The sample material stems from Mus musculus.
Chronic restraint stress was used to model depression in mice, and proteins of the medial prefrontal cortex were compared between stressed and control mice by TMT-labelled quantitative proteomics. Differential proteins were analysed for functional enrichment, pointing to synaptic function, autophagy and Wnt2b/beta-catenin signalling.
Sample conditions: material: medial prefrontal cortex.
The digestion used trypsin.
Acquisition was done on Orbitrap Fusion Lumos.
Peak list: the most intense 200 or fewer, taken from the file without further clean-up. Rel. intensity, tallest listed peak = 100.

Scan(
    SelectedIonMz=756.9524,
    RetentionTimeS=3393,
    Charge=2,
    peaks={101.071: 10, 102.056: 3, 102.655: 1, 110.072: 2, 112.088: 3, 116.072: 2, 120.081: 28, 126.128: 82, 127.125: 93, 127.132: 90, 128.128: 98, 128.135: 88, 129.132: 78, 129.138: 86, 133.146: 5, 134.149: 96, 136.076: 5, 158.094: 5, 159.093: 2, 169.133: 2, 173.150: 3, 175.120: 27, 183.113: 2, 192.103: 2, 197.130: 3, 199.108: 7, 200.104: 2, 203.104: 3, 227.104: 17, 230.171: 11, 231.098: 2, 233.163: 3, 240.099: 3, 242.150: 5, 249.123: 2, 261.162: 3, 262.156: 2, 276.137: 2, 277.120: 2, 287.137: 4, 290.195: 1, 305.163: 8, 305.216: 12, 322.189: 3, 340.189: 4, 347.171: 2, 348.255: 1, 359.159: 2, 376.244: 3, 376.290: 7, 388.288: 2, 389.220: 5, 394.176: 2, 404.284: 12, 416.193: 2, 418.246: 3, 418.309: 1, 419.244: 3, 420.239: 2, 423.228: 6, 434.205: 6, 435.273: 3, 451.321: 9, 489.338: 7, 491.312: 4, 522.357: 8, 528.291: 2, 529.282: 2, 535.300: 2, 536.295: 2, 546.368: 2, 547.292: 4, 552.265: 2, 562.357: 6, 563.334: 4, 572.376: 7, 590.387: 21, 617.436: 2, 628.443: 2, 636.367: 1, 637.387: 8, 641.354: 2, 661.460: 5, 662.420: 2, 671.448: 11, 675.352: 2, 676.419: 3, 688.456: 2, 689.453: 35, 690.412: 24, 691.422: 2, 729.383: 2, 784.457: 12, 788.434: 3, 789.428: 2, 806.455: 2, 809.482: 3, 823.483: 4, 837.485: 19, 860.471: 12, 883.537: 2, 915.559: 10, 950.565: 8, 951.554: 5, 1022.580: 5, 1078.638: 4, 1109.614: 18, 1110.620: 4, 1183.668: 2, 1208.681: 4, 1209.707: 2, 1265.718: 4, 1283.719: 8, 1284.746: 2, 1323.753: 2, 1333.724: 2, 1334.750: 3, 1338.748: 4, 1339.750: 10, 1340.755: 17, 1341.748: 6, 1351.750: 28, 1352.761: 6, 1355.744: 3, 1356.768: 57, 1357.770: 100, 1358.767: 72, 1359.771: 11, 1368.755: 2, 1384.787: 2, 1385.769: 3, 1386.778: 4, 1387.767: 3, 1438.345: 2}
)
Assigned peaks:
  128.128 tag reporter
  134.149 tag reporter
  127.125 tag reporter
  127.132 tag reporter
  128.135 tag reporter
  129.138 tag reporter
  126.128 tag reporter
  129.132 tag reporter
  120.081 immonium F
  175.120 y1
  690.412 b4
  837.485 b5
  1109.614 y9
  404.284 b1
  305.216 whole tag
  101.071 immonium Q
  305.163 y2-NH3
  950.565 b6
  376.290 a1
  562.357 b3
  434.205 internal SAQF
  951.554 y7
  1022.580 y8
  158.094 y1-NH3
  389.220 internal QFL
  133.146 tag reporter
  491.312 b2
  1110.620 y9 13C
  823.483 y6
  287.137 internal SAQ
  1078.638 b7
  563.334 y4
  112.088 immonium R-NH3
  322.189 y2
  809.482 a5
  676.419 y5
  435.273 y3
  418.246 y3-NH3
  662.420 a4
  806.455 y6-NH3
  347.171 internal AQF
Sequence: [+304.2071]-VSAQFLQLFR
Confidence: 99%
Modified residues: a TMTpro tag on the N-terminus
Calculated mass: 1511.8785 Da
Precursor error: +7.8 ppm
Intensity explained: 60%
Bonds covered: 9 of 9
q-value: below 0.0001
Likely co-fragmented peptide: [+304.2071]-ALTVPELTQQVFDAK[+304.2071], charge 3, m/z 756.78; its peaks: y1 451.321, b2 489.338, y2 522.357, b3 590.387, y3 637.387, b4 689.453, y4 784.457